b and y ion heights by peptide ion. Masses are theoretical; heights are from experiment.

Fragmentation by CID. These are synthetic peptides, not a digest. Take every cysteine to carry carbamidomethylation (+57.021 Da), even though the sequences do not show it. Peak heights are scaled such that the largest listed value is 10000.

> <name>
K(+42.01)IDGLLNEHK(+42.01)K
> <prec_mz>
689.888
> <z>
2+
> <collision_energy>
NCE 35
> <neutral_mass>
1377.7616
mass/charge    norm. int.     annotation
--------------------------------------------
284.197        1700           b2
285.168        200            b5++
317.218        1700           y2
341.710        200            b6++
399.224        3601           b3
405.727        100            y6++
454.277        2000           y3
456.245        1500           b4
490.780        500            y8++
548.293        2100           y9++
569.329        1600           b5
583.320        1200           y4
604.835        600            y10++
616.835        800            b10++
682.413        700            b6
697.363        2400           y5
796.456        500            b7
810.447        5698           y6
923.531        1000           y7
925.499        700            b8
980.552        7598           y8
1062.558       1700           b9
1095.579       10000          y9
1208.663       500            y10
1232.663       1400           b10

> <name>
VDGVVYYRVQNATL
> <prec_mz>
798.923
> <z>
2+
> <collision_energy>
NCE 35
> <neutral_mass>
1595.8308
mass/charge    norm. int.     annotation
--------------------------------------------
233.150        300            y2
272.124        800            b3
304.187        300            y3
371.193        1899           b4
401.233        700            y7++
418.230        900            y4
470.261        1899           b5
482.764        500            y8++
526.282        600            b9++
546.288        1700           y5
564.296        400            y9++
590.311        500            b10++
613.830        600            y10++
633.324        3301           b6
645.357        2400           y6
647.333        3000           b11++
663.364        500            y11++
682.852        10000          b12++
691.875        1000           y12++
733.375        9102           b13++
749.388        7202           y13++
952.489        2500           b8
964.521        5200           y8
1051.557       3999           b9
1127.584       7002           y9
1179.616       6499           b10
1226.653       4500           y10
1293.659       1700           b11
1325.721       100            y11
1364.696       1899           b12
1382.743       200            y12
1465.743       200            b13

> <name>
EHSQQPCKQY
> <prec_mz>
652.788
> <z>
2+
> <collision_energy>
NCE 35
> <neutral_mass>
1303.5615
mass/charge    norm. int.     annotation
--------------------------------------------
267.109        1818           b2
310.140        519            y2
434.174        390            b7++
438.235        1169           y3
482.199        1428           b4
498.222        1688           b8++
562.251        6753           b9++
588.267        260            y9++
610.258        3376           b5
695.318        10000          y5
867.341        1299           b7
951.435        519            y7
995.436        1559           b8
1038.467       2727           y8

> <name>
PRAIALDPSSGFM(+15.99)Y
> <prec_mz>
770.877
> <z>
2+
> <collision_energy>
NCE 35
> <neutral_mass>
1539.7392
mass/charge    norm. int.     annotation
--------------------------------------------
254.161        100            b2
329.117        500            y2
438.282        500            b4
476.185        400            y3
509.319        500            b5
533.206        200            y4
606.822        600            b12++
620.238        400            y5
622.404        2400           b6
680.340        3201           b13++
707.271        200            y6
737.430        10000          b7
804.323        7700           y7
834.483        100            b8
919.350        1600           y8
921.515        600            b9
1008.547       400            b10
1032.434       300            y9
1065.569       400            b11
1103.471       500            y10
1212.637       1100           b12

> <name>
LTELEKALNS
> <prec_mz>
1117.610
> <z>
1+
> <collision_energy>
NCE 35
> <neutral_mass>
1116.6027
mass/charge    norm. int.     annotation
--------------------------------------------
344.182        200            b3
457.266        300            b4
532.309        900            y5
586.308        1500           b5
661.352        600            y6
714.403        1300           b6
774.436        600            y7
785.440        6499           b7
898.524        10000          b8
903.478        400            y8
1004.526       200            y9
1012.567       7500           b9

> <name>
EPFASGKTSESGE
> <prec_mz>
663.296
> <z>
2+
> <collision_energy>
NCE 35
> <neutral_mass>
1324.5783
mass/charge    norm. int.     annotation
--------------------------------------------
205.082        652            y2
292.114        1957           y3
421.157        544            y4
445.208        435            b4
453.222        109            b9++
476.715        761            y10++
508.189        544            y5
532.240        1196           b5
550.249        2500           y11++
561.259        326            b11++
589.262        435            b6
598.775        652            y12++
609.236        2717           y6
737.331        1196           y7
794.353        9023           y8
881.385        10000          y9
952.422        3369           y10
1099.490       326            y11
1178.532       109            b12

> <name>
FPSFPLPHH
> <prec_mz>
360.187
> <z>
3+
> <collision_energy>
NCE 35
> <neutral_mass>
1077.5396
mass/charge    norm. int.     annotation
--------------------------------------------
156.077        500            y1
195.598        1100           y3++
245.128        400            b2
300.666        800            y5++
332.160        400            b3
390.188        10000          y3
417.716        500            y7++
462.242        1899           b8++
466.243        1400           y8++
479.229        1801           b4
503.272        100            y4
576.282        5801           b5
600.325        300            y5
689.366        300            b6

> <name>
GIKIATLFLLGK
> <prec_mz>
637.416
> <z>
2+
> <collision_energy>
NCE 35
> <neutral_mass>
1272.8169
mass/charge    norm. int.     annotation
--------------------------------------------
204.134        500            y2
299.208        600            b3
317.218        700            y3
412.292        3899           b4
422.768        100            b8++
430.302        500            y4
431.773        200            y8++
479.310        200            b9++
483.329        1300           b5
488.315        200            y9++
552.363        7402           y10++
564.363        300            b11++
577.371        1700           y5
584.377        3899           b6
608.905        1801           y11++
690.455        10000          y6
697.461        700            b7
791.503        2700           y7
844.529        500            b8
862.540        9199           y8
957.613        1000           b9
975.624        7300           y9
1070.697       1100           b10
1103.719       700            y10
1127.719       600            b11

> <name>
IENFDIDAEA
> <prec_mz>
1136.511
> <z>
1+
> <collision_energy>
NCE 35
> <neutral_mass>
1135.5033
mass/charge    norm. int.     annotation
--------------------------------------------
504.245        100            b4
619.272        1000           b5
633.273        100            y6
732.356        1700           b6
780.341        200            y7
847.383        1600           b7
894.384        400            y8
918.420        3201           b8
1047.463       10000          b9

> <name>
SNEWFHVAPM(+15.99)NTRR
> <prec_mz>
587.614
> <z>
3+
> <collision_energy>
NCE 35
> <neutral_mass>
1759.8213
mass/charge    norm. int.     annotation
--------------------------------------------
175.119        247            y1
202.082        1235           b2
331.125        1975           b3
395.703        864            y6++
401.169        370            b6++
431.222        2839           y7++
432.268        1235           y3
450.704        123            b7++
480.756        2593           y8++
486.222        1111           b8++
517.204        2839           b4
534.749        247            b9++
546.311        494            y4
549.285        8394           y9++
622.819        5186           y10++
664.273        1605           b5
665.288        617            b11++
715.812        10000          b12++
780.380        6914           y12++
790.399        123            y6
793.862        1482           b13++
801.331        741            b6
837.402        247            y13++
900.400        864            b7
971.437        494            b8

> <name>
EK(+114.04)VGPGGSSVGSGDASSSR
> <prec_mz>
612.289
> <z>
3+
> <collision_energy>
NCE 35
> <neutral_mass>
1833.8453
mass/charge    norm. int.     annotation
--------------------------------------------
262.151        200            y2
313.169        100            b5++
340.154        100            y7++
349.183        1100           y3
372.188        300            b2
383.670        300            y8++
412.181        1000           y9++
413.706        200            b8++
436.215        2100           y4
457.222        800            b9++
461.715        1100           y10++
471.256        1000           b3
505.231        600            y11++
507.252        4800           y5
528.278        400            b4
535.267        1500           b11++
548.747        200            y12++
577.258        200            y13++
578.783        2000           b12++
622.279        1500           y6
654.295        700            y15++
664.807        1000           b14++
679.301        3401           y7
682.352        1200           b6
700.326        1600           b15++
732.340        1000           y17++
739.373        300            b7
743.842        400            b16++
766.333        2400           y8
787.358        400            b17++
823.354        10000          y9
826.405        500            b8
830.874        200            b18++
913.437        600            b9
922.422        500            y10
1009.454       200            y11
1012.506       500            b10
1069.527       100            b11

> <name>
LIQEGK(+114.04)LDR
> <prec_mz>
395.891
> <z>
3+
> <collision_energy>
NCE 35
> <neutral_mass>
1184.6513
mass/charge    norm. int.     annotation
--------------------------------------------
175.119        600            y1
227.175        2500           b2
290.146        900            y2
323.188        600            y4++
351.698        2000           y5++
355.234        600            b3
403.230        1801           y3
416.220        600            y6++
448.764        500            b7++
480.249        10000          y7++
484.277        400            b4
506.277        100            b8++
536.791        5000           y8++
541.298        300            b5
702.389        200            y5

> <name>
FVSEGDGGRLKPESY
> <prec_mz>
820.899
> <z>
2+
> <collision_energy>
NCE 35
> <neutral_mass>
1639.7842
mass/charge    norm. int.     annotation
--------------------------------------------
269.113        200            y2
334.176        700            b3
463.219        400            b4
475.259        100            y8++
495.209        4099           y4
503.769        600            y9++
520.240        100            b5
561.283        200            y10++
573.799        200            b11++
589.794        1000           y11++
622.325        400            b12++
623.304        900            y5
635.267        1100           b6
654.315        1200           y12++
686.846        900            b13++
730.362        100            b14++
736.388        4299           y6
747.365        1200           y14++
892.489        100            y7
905.411        500            b9
949.510        300            y8
1006.532       6201           y9
1018.495       1100           b10
1121.559       1200           y10
1146.590       10000          b11
1178.580       1899           y11
1307.623       1100           y12